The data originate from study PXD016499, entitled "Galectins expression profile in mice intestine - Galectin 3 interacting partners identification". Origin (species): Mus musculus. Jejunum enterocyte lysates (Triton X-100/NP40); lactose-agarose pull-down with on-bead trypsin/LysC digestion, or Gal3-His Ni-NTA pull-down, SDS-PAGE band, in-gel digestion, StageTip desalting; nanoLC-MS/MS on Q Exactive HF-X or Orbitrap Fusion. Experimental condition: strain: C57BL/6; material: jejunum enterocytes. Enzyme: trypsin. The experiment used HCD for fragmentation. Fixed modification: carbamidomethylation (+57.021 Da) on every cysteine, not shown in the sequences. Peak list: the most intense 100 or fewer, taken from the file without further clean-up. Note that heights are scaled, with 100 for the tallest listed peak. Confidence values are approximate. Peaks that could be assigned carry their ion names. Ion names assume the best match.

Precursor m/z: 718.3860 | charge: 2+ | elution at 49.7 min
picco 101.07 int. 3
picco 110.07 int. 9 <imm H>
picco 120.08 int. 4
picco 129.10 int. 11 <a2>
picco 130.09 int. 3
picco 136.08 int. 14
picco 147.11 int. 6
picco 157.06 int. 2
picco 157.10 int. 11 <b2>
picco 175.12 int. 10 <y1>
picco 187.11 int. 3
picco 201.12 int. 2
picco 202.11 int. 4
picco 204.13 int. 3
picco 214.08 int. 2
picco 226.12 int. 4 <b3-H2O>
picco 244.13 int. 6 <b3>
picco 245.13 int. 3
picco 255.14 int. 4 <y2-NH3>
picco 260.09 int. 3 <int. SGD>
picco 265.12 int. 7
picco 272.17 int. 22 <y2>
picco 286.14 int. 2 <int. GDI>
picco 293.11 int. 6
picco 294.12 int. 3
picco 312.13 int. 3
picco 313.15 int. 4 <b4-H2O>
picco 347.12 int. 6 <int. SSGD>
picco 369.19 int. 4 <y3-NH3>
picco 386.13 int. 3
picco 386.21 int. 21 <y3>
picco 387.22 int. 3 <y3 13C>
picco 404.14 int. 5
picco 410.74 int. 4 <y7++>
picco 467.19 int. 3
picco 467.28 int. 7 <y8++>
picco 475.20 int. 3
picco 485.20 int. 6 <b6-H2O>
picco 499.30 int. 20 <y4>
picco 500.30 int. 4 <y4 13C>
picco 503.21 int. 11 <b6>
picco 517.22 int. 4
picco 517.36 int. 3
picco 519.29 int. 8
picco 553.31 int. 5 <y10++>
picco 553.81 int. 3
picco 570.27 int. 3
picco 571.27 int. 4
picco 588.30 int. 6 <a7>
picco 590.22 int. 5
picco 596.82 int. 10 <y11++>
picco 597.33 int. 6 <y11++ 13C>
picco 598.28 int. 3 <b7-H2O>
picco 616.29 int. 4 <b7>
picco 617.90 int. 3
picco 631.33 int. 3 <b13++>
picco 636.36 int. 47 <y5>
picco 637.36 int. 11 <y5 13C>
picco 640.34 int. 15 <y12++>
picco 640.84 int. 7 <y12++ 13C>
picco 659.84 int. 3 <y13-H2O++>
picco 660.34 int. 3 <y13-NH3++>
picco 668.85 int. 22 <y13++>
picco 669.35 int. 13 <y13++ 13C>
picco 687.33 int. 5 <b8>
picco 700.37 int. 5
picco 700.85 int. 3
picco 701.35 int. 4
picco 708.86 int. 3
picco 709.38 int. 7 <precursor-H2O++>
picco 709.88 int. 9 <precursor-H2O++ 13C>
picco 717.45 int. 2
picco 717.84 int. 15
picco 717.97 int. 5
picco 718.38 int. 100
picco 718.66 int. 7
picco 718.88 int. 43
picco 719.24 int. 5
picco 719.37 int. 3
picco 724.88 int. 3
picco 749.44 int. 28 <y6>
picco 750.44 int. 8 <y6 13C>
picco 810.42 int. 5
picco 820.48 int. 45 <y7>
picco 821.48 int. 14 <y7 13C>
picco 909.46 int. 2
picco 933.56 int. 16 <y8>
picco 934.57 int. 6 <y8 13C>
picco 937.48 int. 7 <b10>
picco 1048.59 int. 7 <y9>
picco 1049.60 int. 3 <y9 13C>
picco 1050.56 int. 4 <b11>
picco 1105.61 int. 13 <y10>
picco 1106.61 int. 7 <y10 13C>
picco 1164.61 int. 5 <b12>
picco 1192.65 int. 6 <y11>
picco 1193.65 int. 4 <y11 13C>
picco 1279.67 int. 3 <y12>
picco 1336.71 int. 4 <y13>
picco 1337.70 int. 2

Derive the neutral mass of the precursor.
The value is 1434.757 Da, the product of (m/z − 1.00728) and 2.

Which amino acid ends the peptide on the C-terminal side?
R (arginine).

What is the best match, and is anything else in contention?
VGSSGDIALHLNPR
Certainty: high
Next best: -